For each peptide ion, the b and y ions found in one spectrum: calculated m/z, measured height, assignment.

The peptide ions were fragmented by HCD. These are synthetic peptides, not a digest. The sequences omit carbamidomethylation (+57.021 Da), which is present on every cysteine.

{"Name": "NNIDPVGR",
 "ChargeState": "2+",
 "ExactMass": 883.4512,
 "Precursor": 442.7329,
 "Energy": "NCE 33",
 "peaks": [[175.12, 8, "y1"], [214.63, 5, "y4(2+)"], [229.09, 21, "b2"], [232.14, 4, "y2"], [331.21, 3, "y3"], [342.18, 3, "b3"], [428.26, 100, "y4"], [543.29, 27, "y5"], [656.37, 12, "y6"], [770.42, 1, "y7"]]}

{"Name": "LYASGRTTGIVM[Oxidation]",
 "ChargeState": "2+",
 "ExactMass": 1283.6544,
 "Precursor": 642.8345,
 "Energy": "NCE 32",
 "peaks": [[166.05, 100, "y1"], [265.12, 66, "y2"], [277.15, 38, "b2"], [348.19, 6, "b3"], [378.21, 1, "y3"], [435.23, 2, "y4"], [454.24, 2, "b9(2+)"], [510.78, 1, "b10(2+)"], [648.35, 4, "b6"], [749.39, 2, "b7"], [850.45, 10, "y8"], [907.46, 19, "b9"], [937.48, 20, "y9"], [1008.51, 51, "y10"], [1020.55, 40, "b10"], [1119.62, 24, "b11"], [1171.58, 7, "y11"]]}

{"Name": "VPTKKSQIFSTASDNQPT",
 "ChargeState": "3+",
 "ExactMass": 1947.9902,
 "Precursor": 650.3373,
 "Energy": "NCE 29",
 "peaks": [[120.07, 4, "y1"], [197.13, 4, "b2"], [217.12, 100, "y2"], [426.27, 2, "b4"], [515.31, 2, "b9(2+)"], [554.37, 2, "b5"], [558.82, 2, "b10(2+)"], [609.35, 4, "b11(2+)"], [644.87, 9, "b12(2+)"], [688.38, 6, "b13(2+)"], [745.90, 16, "b14(2+)"], [769.46, 2, "b7"], [802.92, 15, "b15(2+)"], [866.95, 29, "b16(2+)"], [882.54, 4, "b8"], [1029.61, 4, "b9"], [1116.64, 2, "b10"], [1217.69, 1, "b11"], [1288.73, 1, "b12"]]}

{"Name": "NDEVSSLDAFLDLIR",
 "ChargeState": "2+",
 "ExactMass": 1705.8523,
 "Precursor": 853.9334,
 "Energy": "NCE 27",
 "peaks": [[175.12, 9, "y1"], [230.08, 48, "b2"], [288.20, 4, "y2"], [359.12, 76, "b3"], [401.29, 10, "y3"], [458.19, 25, "b4"], [516.31, 13, "y4"], [545.22, 6, "b5"], [629.40, 12, "y5"], [745.34, 2, "b7"], [776.47, 17, "y6"], [847.50, 24, "y7"], [860.36, 2, "b8"], [962.53, 47, "y8"], [1075.61, 22, "y9"], [1162.65, 28, "y10"], [1249.68, 100, "y11"], [1348.75, 22, "y12"], [1477.79, 5, "y13"]]}

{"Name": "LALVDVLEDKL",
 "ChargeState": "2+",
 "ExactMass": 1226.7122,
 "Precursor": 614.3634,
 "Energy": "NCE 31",
 "peaks": [[132.10, 9, "y1"], [185.13, 82, "b2"], [260.20, 15, "y2"], [298.21, 49, "b3"], [375.22, 18, "y3"], [397.28, 6, "b4"], [504.27, 20, "y4"], [512.31, 15, "b5"], [617.35, 32, "y5"], [716.42, 21, "y6"], [831.45, 100, "y7"], [930.51, 67, "y8"], [1043.60, 52, "y9"], [1114.64, 26, "y10"]]}

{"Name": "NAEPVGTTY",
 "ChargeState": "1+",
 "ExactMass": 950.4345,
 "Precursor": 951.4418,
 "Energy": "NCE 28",
 "peaks": [[186.09, 15, "b2"], [283.13, 4, "y2"], [315.13, 18, "b3"], [412.18, 7, "b4"], [441.20, 3, "y4"], [511.25, 7, "b5"], [540.27, 3, "y5"], [568.27, 5, "b6"], [637.32, 100, "y6"], [669.32, 9, "b7"], [766.36, 5, "y7"], [770.37, 3, "b8"]]}

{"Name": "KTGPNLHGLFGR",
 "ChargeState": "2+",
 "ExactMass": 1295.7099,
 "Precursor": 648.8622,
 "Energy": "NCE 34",
 "peaks": [[175.12, 85, "y1"], [230.15, 12, "b2"], [232.14, 18, "y2"], [343.69, 9, "y6(2+)"], [379.21, 24, "y3"], [400.23, 9, "y7(2+)"], [457.25, 6, "y8(2+)"], [492.29, 15, "y4"], [505.78, 32, "y9(2+)"], [534.29, 91, "y10(2+)"], [549.31, 85, "y5"], [584.81, 50, "y11(2+)"], [611.35, 6, "b6"], [686.37, 100, "y6"], [748.41, 9, "b7"], [799.46, 26, "y7"], [913.50, 15, "y8"], [1010.55, 24, "y9"], [1067.57, 44, "y10"], [1168.62, 53, "y11"]]}

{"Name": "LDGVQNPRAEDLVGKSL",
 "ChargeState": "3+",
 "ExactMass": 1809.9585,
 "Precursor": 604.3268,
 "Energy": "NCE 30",
 "peaks": [[132.10, 13, "y1"], [219.13, 16, "y2"], [229.12, 51, "b2"], [286.14, 38, "b3"], [347.23, 12, "y3"], [385.21, 6, "b4"], [404.25, 34, "y4"], [476.25, 4, "b9(2+)"], [503.32, 9, "y5"], [540.78, 5, "b10(2+)"], [592.84, 37, "y11(2+)"], [616.40, 8, "y6"], [649.86, 26, "y12(2+)"], [713.89, 100, "y13(2+)"], [763.42, 24, "y14(2+)"], [791.93, 100, "y15(2+)"], [840.44, 13, "b16(2+)"], [849.44, 94, "y16(2+)"], [1080.54, 16, "b10"], [1195.57, 9, "b11"]]}

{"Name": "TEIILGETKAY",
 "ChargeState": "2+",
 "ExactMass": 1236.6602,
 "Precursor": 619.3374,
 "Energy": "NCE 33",
 "peaks": [[182.08, 10, "y1"], [231.10, 100, "b2"], [253.12, 4, "y2"], [344.18, 56, "b3"], [381.21, 12, "y3"], [457.27, 15, "b4"], [482.26, 12, "y4"], [570.35, 1, "b5"], [611.30, 3, "y5"], [627.37, 1, "b6"], [668.33, 24, "y6"], [781.41, 22, "y7"], [894.49, 12, "y8"], [1007.58, 7, "y9"], [1056.59, 1, "b10"]]}

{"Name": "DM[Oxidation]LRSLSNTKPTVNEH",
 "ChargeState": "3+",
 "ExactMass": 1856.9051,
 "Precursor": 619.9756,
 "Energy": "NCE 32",
 "peaks": [[156.08, 55, "y1"], [263.07, 5, "b2"], [285.12, 6, "y2"], [348.67, 19, "y6(2+)"], [399.16, 11, "y3"], [410.21, 1, "b7(2+)"], [412.72, 5, "y7(2+)"], [463.24, 2, "y8(2+)"], [467.23, 3, "b8(2+)"], [498.23, 8, "y4"], [517.75, 3, "b9(2+)"], [532.25, 3, "b4"], [563.78, 2, "y10(2+)"], [620.32, 73, "y11(2+)"], [630.32, 2, "b11(2+)"], [696.33, 100, "y6"], [732.37, 9, "b6"], [787.40, 2, "b14(2+)"], [798.43, 2, "y14(2+)"], [819.40, 10, "b7"], [824.43, 5, "y7"], [851.93, 5, "b15(2+)"], [925.47, 2, "y8"], [933.45, 17, "b8"], [1034.49, 22, "b9"], [1162.59, 4, "b10"]]}

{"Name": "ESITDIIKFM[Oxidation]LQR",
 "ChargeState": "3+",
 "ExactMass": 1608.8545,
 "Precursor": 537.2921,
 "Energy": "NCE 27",
 "peaks": [[175.12, 2, "y1"], [217.08, 8, "b2"], [303.18, 1, "y2"], [330.17, 6, "b3"], [355.69, 1, "y5(2+)"], [416.26, 3, "y3"], [419.73, 19, "y6(2+)"], [476.28, 33, "y7(2+)"], [532.82, 39, "y8(2+)"], [563.30, 3, "y4"], [590.33, 68, "y9(2+)"], [640.86, 100, "y10(2+)"], [697.40, 19, "y11(2+)"], [710.37, 12, "y5"], [740.91, 7, "y12(2+)"], [838.46, 9, "y6"], [951.54, 3, "y7"]]}

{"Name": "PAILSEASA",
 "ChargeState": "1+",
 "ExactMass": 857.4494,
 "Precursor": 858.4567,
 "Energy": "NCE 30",
 "peaks": [[169.10, 57, "b2"], [282.18, 100, "b3"], [395.27, 35, "b4"], [464.20, 4, "y5"], [482.30, 14, "b5"], [577.28, 8, "y6"], [611.34, 22, "b6"], [682.38, 19, "b7"], [769.41, 5, "b8"]]}

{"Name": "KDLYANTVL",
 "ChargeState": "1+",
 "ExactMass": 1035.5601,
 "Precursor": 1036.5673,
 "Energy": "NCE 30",
 "peaks": [[244.13, 47, "b2"], [357.21, 28, "b3"], [520.28, 57, "b4"], [591.31, 100, "b5"], [705.36, 36, "b6"], [806.40, 50, "b7"], [905.47, 80, "b8"]]}

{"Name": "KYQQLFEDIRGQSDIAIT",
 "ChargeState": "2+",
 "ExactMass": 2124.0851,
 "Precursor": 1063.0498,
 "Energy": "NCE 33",
 "peaks": [[120.07, 3, "y1"], [233.15, 9, "y2"], [292.17, 19, "b2"], [304.19, 2, "y3"], [548.28, 8, "b4"], [661.37, 20, "b5"], [689.86, 2, "b11(2+)"], [753.89, 7, "b12(2+)"], [797.40, 4, "b13(2+)"], [808.44, 9, "b6"], [854.92, 100, "b14(2+)"], [911.46, 44, "b15(2+)"], [917.47, 2, "y16(2+)"], [937.48, 6, "b7"], [946.98, 82, "b16(2+)"], [960.51, 9, "y9"], [1003.52, 35, "b17(2+)"], [1052.50, 20, "b8"], [1073.59, 35, "y10"], [1165.59, 2, "b9"], [1188.62, 9, "y11"], [1317.66, 15, "y12"], [1321.69, 3, "b10"], [1464.73, 14, "y13"], [1577.82, 3, "y14"]]}